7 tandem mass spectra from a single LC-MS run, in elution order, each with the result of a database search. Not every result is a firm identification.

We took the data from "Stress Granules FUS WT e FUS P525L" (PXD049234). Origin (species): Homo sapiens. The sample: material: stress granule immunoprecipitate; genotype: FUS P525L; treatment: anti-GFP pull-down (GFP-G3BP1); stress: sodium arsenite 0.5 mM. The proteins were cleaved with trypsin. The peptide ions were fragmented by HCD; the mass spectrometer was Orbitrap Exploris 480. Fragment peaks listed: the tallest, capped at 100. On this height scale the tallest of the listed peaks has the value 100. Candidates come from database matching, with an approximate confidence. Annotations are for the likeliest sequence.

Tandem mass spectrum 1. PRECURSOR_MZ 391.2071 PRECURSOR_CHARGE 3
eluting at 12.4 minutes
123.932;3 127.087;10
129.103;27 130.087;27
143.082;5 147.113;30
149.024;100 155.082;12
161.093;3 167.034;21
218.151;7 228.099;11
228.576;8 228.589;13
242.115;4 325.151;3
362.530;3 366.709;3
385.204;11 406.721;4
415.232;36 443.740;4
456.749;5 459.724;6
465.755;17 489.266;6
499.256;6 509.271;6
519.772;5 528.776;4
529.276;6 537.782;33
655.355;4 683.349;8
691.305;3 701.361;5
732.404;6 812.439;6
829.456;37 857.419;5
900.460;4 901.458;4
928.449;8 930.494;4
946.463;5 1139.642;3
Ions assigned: y(1) +K 147.113, y(2) +A 218.151, y(5) +PSS 489.266, y(7) +SR 732.404, y(7)++ 366.709, y(8) +P 829.456, y(8)++ 415.232, y(9)++ +T 465.755, y(10)++ +S 509.271, y(11)++ +G 537.782, b(2) +PG 155.082, b(3) +S 242.115, b(7) 683.349, y(1)-H2O 129.103, y(1)-NH3 130.087, y(8)-NH3++ 406.721, y(9)-H2O++ 456.749, y(11)-H2O++ 528.776, b(4)-H2O 325.151, a(2) 127.087, a(7) 655.355, precursor-H2O+++ 385.204
Peptide: PGSTPSRPSSAK
Confidence: 99%
Bonds covered: 8 of 11
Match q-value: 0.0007
Taxon: Homo sapiens

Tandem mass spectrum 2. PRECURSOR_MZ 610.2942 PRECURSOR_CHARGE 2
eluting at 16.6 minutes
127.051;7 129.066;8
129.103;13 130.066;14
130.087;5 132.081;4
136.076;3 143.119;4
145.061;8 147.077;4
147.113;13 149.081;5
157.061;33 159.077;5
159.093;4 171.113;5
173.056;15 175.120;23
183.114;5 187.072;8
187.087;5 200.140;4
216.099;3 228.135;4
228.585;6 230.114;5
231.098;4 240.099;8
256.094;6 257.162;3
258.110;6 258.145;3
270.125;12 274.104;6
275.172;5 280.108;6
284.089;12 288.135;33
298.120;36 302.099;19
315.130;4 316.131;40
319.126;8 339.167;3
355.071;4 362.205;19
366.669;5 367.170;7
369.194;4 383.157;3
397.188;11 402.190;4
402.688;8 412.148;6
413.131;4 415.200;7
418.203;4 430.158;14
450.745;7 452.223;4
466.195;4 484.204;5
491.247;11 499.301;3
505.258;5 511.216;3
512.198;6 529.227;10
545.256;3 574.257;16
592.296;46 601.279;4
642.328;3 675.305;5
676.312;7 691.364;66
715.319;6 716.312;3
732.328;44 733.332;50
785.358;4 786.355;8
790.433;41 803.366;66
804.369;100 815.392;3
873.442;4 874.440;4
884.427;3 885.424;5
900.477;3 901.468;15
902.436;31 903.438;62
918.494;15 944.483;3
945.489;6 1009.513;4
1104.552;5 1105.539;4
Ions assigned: y(1) +K 147.113, y(2) +Q 275.172, y(3) +S 362.205, y(4) +E 491.247, y(5) +T 592.296, y(6) +V 691.364, y(7) +V 790.433, y(8) +Q 918.494, y(10) +GE 1104.552, b(2) +N(+0.98)G 173.056, b(3) +E 302.099, b(4) +Q 430.158, b(5) +V 529.227, y(1)-H2O 129.103, y(1)-NH3 130.087, y(2)-H2O 257.162, y(2)-NH3 258.145, y(5)-NH3++ 288.135, y(8)-H2O 900.477, y(8)-NH3 901.468, y(8)-H2O++ 450.745, b(3)-H2O 284.089, b(4)-H2O 412.148, b(4)-NH3 413.131, b(5)-H2O 511.216, b(5)-NH3 512.198, a(2) 145.061, a(3) 274.104, int. GEQ 315.130
Peptide: N(+0.98)GEQVVTESQK
Confidence: 98%
Bonds covered: 10 of 10
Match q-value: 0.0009
Taxon: Homo sapiens

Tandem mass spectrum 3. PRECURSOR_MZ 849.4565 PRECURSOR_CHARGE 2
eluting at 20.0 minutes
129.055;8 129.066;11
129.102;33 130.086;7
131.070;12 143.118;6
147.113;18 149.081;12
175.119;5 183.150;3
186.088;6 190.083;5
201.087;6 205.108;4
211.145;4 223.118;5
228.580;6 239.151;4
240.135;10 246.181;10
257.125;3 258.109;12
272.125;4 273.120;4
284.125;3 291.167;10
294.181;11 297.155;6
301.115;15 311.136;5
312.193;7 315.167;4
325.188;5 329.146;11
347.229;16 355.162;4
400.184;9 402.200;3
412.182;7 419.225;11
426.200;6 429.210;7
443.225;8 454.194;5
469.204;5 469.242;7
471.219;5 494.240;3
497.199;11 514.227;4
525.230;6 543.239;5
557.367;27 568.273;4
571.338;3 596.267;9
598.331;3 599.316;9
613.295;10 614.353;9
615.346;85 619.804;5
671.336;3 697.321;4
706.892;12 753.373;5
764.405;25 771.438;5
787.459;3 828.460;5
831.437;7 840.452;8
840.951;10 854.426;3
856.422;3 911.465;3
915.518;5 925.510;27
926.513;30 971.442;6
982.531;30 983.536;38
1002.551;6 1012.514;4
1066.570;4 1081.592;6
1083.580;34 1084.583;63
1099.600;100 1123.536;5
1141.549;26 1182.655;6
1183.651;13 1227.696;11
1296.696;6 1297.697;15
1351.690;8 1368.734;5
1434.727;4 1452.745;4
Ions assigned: y(1) +K 147.113, y(2) +V 246.181, y(3) +T 347.229, y(5) +PI 557.367, y(7) +TE 787.459, y(9) +GA 915.518, y(10) +S 1002.551, y(11) +P 1099.600, y(12) +K 1227.696, y(12)++ 614.353, y(14)++ +GQ 706.892, y(15)++ +N(+0.98) 764.405, b(5) 471.219, b(6) +K 599.316, b(10) 911.465, b(11) +T 1012.514, b(12) +E 1141.549, b(13)++ +P 619.804, b(14) +I 1351.690, b(15) +T 1452.745, y(1)-H2O 129.102, y(1)-NH3 130.086, y(11)-H2O 1081.592, b(5)-NH3 454.194, b(12)-H2O 1123.536, b(15)-H2O 1434.727, a(2) 143.118, a(5) 443.225, precursor-H2O++ 840.452, precursor-NH3++ 840.951, int. PIT-H2O 294.181, int. N(+0.98)GQ 301.115, int. PIT 312.193, int. N(+0.98)GQK 429.210, int. PSGATE 543.239
Peptide: GLN(+0.98)GQKPSGATEPITVK
Confidence: 99%
Bonds covered: 13 of 16
Taxon: Homo sapiens

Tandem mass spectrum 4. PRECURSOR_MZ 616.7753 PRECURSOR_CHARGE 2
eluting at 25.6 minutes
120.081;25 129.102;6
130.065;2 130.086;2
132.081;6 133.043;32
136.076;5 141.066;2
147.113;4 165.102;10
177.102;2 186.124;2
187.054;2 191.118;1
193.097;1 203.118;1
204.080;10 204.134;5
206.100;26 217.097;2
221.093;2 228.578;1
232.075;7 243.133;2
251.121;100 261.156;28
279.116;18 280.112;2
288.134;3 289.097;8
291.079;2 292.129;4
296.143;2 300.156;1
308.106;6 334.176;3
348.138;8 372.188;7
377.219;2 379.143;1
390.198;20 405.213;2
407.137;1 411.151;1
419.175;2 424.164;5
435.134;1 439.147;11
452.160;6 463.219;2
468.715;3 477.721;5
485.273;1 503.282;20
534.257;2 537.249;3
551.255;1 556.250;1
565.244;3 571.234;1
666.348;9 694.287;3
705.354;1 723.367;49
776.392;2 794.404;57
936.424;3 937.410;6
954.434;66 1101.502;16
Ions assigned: y(1) +K 147.113, y(2) +G 204.134, y(3) +G 261.156, y(4) +E 390.198, y(5) +L 503.282, y(6) +Y 666.348, y(7) +G 723.367, y(8) +A 794.404, y(9) +C(+57.02) 954.434, y(9)++ 477.721, y(10) +F 1101.502, y(10)++ 551.255, b(2) +MF 279.116, b(3) +C(+57.02) 439.147, y(1)-H2O 129.102, y(1)-NH3 130.086, y(2)-H2O 186.124, y(4)-H2O 372.188, y(5)-H2O 485.273, y(7)-H2O 705.354, y(8)-H2O 776.392, y(9)-H2O 936.424, y(9)-NH3 937.410, y(9)-H2O++ 468.715, a(2) 251.121, a(3) 411.151, int. GY-CO 193.097, int. C(+57.02)A-CO 204.080, int. GY 221.093, int. C(+57.02)A 232.075, int. LE 243.133, int. FC(+57.02)-CO 280.112, int. C(+57.02)AG 289.097, int. AGY 292.129, int. LEG 300.156, int. FC(+57.02) 308.106, int. GYL 334.176, int. FC(+57.02)A 379.143, int. AGYL 405.213, int. C(+57.02)AGY 452.160, int. GYLE 463.219, imm F 120.081, imm C(cam) 133.043, imm Y 136.076
Peptide: MFC(+57.02)AGYLEGGK
Confidence: 99%
Bonds covered: 10 of 10
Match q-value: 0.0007
Taxon: Bos taurus
Specificity: one end was not made by the enzyme

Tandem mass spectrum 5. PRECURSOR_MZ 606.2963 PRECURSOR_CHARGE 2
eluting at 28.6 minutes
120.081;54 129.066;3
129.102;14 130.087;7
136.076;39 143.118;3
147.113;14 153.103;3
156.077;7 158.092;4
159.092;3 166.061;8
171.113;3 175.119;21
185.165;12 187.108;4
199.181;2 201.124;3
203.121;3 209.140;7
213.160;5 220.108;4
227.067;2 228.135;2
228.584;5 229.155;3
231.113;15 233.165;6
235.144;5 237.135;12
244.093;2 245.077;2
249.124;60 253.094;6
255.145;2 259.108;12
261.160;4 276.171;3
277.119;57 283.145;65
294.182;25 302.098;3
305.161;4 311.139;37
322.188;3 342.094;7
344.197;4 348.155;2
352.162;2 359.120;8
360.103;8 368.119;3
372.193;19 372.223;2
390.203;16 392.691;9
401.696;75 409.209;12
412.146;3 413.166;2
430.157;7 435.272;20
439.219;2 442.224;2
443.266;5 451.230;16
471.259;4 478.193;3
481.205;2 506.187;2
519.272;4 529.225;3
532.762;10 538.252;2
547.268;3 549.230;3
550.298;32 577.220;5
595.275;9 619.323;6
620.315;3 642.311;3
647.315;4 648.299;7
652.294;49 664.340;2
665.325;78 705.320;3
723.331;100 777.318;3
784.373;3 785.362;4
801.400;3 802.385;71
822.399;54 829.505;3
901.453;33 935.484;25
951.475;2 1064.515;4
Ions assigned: y(1) +R 175.119, y(2) +F 322.188, y(3) +I 435.272, y(4) +D 550.298, y(5) +N(+0.98) 665.325, y(6) +H 802.385, y(6)++ 401.696, y(7) +V 901.453, y(7)++ 451.230, y(8) +Y 1064.515, y(8)++ 532.762, b(2) +FY 311.139, b(4) +VH 547.268, b(6) +N(+0.98)D 777.318, y(1)-NH3 158.092, y(2)-NH3 305.161, y(5)-H2O 647.315, y(5)-NH3 648.299, y(6)-H2O 784.373, y(6)-NH3 785.362, y(6)-H2O++ 392.691, y(7)-H2O++ 442.224, a(2) 283.145, a(4) 519.272, int. VH-CO 209.140, int. IF-CO 233.165, int. VH 237.135, int. HN(+0.98) 253.094, int. IF 261.160, int. VHN(+0.98) 352.162, int. HN(+0.98)D 368.119, int. HN(+0.98)DI 481.205, imm F 120.081, imm Y 136.076
Peptide: FYVHN(+0.98)DIFR
Confidence: 99%
Bonds covered: 8 of 8
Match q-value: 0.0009
Taxon: Homo sapiens

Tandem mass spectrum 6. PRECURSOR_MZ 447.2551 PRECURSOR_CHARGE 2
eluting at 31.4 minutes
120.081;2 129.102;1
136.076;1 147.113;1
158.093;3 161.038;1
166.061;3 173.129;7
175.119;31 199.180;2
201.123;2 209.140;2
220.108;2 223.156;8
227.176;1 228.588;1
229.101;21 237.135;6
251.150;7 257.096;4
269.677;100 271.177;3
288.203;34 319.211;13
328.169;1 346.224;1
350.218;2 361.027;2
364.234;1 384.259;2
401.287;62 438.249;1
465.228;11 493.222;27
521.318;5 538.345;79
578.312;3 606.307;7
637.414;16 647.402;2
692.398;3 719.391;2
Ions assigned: y(1) +R 175.119, y(2) +L 288.203, y(3) +I 401.287, y(4) +H 538.345, y(4)++ 269.677, y(5) +V 637.414, y(5)++ 319.211, b(2) +C(+39.99)L 257.096, b(4) +VH 493.222, b(5) +I 606.307, b(6) +L 719.391, y(1)-NH3 158.093, y(2)-NH3 271.177, y(3)-NH3 384.259, y(4)-NH3 521.318, a(2) 229.101, a(3) 328.169, a(4) 465.228, a(5) 578.312, precursor-H2O++ 438.249, int. IL-CO 199.180, int. VH-CO 209.140, int. HI-CO 223.156, int. IL 227.176, int. VH 237.135, int. HI 251.150, int. LVH 350.218, int. HIL 364.234
Peptide: C(+39.99)LVHILR
Confidence: 75%

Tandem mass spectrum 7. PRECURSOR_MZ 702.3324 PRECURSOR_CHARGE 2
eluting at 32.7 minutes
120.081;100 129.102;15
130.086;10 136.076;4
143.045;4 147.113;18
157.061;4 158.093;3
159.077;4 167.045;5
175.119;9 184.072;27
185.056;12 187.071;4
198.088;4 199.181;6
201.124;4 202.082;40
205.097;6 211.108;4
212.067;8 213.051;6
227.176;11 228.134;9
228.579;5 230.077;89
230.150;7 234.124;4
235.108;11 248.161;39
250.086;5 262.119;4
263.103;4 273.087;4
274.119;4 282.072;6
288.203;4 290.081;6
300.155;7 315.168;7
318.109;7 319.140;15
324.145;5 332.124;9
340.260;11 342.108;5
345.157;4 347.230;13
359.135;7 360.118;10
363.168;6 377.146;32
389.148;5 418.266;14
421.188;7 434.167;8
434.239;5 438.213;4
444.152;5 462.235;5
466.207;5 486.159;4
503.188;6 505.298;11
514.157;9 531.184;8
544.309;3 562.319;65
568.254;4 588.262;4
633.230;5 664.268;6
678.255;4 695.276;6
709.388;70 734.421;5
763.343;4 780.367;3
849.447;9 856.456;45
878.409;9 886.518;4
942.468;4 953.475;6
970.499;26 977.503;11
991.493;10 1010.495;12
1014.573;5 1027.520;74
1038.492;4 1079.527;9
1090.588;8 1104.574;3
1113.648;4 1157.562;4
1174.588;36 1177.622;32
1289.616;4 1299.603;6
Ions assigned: y(1) +K 147.113, y(2) +T 248.161, y(3) +V 347.230, y(4) +A 418.266, y(5) +S 505.298, y(6) +G 562.319, y(7) +F 709.388, y(8) +F 856.456, y(9) +N 970.499, y(10) +G 1027.520, y(11) +F 1174.588, y(12) +D 1289.616, b(2) +ND 230.077, b(3) +F 377.146, b(4) +G 434.167, b(6) +NF 695.276, y(1)-H2O 129.102, y(1)-NH3 130.086, y(2)-H2O 230.150, y(6)-H2O 544.309, y(9)-NH3 953.475, y(10)-NH3 1010.495, y(11)-NH3 1157.562, b(2)-H2O 212.067, b(2)-NH3 213.051, b(3)-H2O 359.135, b(3)-NH3 360.118, b(5)-NH3 531.184, b(6)-NH3 678.255, a(2) 202.082, int. SA 159.077, int. VT 201.124, int. FG 205.097, int. NF-CO 234.124, int. DF-CO 235.108, int. NF 262.119, int. DF 263.103, int. GSAV 315.168, int. FGN 319.140, int. FGSA 363.168, int. FGNF 466.207, imm F 120.081
Peptide: NDFGNFFGSAVTK
Confidence: 99%
Bonds covered: 12 of 12
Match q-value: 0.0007
Taxon: Homo sapiens